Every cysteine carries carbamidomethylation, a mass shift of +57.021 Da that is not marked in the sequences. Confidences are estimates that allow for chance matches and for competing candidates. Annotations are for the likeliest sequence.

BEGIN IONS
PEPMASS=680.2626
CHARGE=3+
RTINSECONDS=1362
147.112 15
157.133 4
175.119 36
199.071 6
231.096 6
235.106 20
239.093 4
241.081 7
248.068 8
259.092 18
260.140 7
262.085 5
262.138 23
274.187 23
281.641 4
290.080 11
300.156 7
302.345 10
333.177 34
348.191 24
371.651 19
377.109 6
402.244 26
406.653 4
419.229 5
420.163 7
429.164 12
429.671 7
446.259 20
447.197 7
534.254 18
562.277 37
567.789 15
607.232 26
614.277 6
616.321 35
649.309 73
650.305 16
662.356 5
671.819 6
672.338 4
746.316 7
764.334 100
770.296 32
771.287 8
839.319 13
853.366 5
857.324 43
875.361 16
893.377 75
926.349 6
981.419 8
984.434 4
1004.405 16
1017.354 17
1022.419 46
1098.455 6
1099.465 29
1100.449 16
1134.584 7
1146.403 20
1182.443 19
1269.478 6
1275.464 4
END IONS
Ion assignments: {"175.119": "y1", "274.187": "y2", "402.244": "y3", "562.277": "y4", "281.641": "y4++", "649.309": "y5", "764.334": "y6", "893.377": "y7", "1022.419": "y8", "1182.443": "y9", "1269.478": "y10", "447.197": "b4", "607.232": "b5", "770.296": "b6", "857.324": "b7", "429.164": "b7++", "1017.354": "b8", "1146.403": "b9", "746.316": "y6-H2O", "875.361": "y7-H2O", "1004.405": "y8-H2O", "839.319": "b7-H2O", "420.163": "b7-H2O++", "231.096": "int(EE-CO)", "241.081": "int(EE-H2O)", "248.068": "int(SC)", "259.092": "int(EE)", "262.085": "int(CE-CO)", "290.080": "int(CE)", "377.109": "int(SCE)"}
Interpretation: KTGCCYSCEEDSCQVR
Probability correct: 99%
Could also be: none in contention
Precursor error: +0.5 ppm | Explained intensity: 64% | Cleavages seen: 12 of 15 | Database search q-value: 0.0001 | Taxon: Homo sapiens | Precursor neutral mass: 2037.766 Da | Residues whose order the peaks leave open: K1-C4

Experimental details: Enzymatic digestion was performed using trypsin.